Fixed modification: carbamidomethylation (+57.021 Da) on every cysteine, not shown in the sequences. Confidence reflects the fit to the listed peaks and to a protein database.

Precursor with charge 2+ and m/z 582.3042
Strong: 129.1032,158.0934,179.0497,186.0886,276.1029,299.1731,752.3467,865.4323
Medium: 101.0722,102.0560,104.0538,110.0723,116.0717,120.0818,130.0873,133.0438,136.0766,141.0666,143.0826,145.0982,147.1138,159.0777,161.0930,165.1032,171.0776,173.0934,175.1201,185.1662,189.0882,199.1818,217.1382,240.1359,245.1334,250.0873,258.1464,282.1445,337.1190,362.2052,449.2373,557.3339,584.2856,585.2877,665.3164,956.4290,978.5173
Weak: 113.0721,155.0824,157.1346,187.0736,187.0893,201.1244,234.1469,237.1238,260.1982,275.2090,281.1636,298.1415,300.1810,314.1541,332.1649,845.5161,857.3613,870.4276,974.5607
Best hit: NAILSSESSQK
Certainty: 99%
Could also be: none in contention
Modifications: none
Molecular formula: C47H82N14O20
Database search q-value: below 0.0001
Peak identities: {"b2": 186.0886, "a2": 158.0934, "b3": 299.1731, "y8": 865.4323, "y1-H2O": 129.1032, "y7": 752.3467, "y1": 147.1138, "y1-NH3": 130.0873, "y9": 978.5173, "y4": 449.2373, "y6": 665.3164, "y2-NH3": 258.1464, "immonium E": 102.0560, "y3": 362.2052, "immonium Q": 101.0722, "b3-NH3": 282.1445, "b3-H2O": 281.1636}

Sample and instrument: The sample was sourced from Candida albicans. Sample conditions: material: isolated mitochondria; extract: FASP trypsin digest. Protease for the digest: trypsin. Spectra were recorded on LTQ Orbitrap Elite using HCD fragmentation.